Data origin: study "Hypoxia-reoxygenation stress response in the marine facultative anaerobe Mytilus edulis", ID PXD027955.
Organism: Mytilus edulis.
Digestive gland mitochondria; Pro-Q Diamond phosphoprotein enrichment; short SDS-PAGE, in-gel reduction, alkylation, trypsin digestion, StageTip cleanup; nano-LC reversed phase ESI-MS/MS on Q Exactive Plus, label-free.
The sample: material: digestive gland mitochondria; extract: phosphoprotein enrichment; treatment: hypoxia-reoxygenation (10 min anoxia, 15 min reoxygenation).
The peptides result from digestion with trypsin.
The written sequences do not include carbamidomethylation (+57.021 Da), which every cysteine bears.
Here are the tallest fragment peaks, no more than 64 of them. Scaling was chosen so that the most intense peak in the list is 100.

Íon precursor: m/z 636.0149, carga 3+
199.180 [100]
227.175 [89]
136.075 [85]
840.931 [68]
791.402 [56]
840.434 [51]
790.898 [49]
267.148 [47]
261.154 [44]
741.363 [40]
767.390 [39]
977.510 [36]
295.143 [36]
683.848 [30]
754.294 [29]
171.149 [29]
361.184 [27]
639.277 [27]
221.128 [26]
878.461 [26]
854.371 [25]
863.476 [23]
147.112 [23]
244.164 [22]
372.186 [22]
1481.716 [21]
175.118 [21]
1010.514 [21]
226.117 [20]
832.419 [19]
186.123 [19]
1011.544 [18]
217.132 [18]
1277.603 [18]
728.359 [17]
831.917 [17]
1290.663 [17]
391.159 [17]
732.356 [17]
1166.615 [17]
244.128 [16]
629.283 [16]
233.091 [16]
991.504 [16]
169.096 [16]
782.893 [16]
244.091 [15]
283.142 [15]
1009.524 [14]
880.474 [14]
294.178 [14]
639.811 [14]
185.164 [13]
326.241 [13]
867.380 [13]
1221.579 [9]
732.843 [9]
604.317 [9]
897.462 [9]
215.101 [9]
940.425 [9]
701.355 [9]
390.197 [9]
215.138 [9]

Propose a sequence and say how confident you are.
1. LLVVDAETDRIYKENK: 99%

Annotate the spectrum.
{"imm Y": 136.075, "y1": 147.112, "a2": 199.180, "internal VD": 215.101, "b2": 227.175, "internal EN": 244.091, "y2-NH3": 244.128, "y2": 261.154, "b3": 326.241, "y3-H2O": 372.186, "y3": 390.197, "y10-NH3++": 639.811, "y11++": 683.848, "y12-H2O++": 732.356, "y12-NH3++": 732.843, "y12++": 741.363, "y13++": 790.898, "y13++ M+1": 791.402, "y14-NH3++": 831.917, "y14-NH3++ M+1": 832.419, "y14++": 840.434, "y14++ M+1": 840.931, "y9": 1166.615, "y12": 1481.716}